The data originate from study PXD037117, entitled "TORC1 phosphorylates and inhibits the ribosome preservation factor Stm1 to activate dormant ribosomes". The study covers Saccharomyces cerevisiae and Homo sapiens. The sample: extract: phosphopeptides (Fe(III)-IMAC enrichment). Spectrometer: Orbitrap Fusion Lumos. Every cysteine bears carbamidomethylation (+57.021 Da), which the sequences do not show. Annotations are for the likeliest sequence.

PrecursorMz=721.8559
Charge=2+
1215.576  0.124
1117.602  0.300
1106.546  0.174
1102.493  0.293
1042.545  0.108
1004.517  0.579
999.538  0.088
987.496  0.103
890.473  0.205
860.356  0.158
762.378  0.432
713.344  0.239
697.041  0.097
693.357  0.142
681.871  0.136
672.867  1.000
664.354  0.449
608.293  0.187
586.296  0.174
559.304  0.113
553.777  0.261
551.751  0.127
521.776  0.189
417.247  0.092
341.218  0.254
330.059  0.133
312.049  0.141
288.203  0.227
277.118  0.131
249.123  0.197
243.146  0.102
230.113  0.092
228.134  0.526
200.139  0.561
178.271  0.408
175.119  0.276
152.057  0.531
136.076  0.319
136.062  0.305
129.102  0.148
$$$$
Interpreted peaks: 175.119 is y1 | 288.203 is y2 | 417.247 is y3 | 693.357 is y5 | 860.356 is y6 | 1102.493 is y8 | 551.751 is y8++ | 1215.576 is y9 | 608.293 is y9++ | 228.134 is b2 | 341.218 is b3 | 762.378 is y6-H3PO4 | 890.473 is y7-H3PO4 | 1004.517 is y8-H3PO4 | 1117.602 is y9-H3PO4 | 559.304 is y9-H3PO4++ | 200.139 is a2 | 672.867 is parent-H3PO4++ | 713.344 is parent-NH3++ | 243.146 is internal NK | 249.123 is internal FE-CO | 277.118 is internal FE
Call: NLINKS(ph)FEELR
Conf.: 99%
Close rivals: nothing close
Modified residues: phosphorylation on S6; Formula: C60H100N17O22P; Calculated mass: 1441.6966 Da; Precursor mass error: +0.4 ppm; Observed mass: 1441.697 Da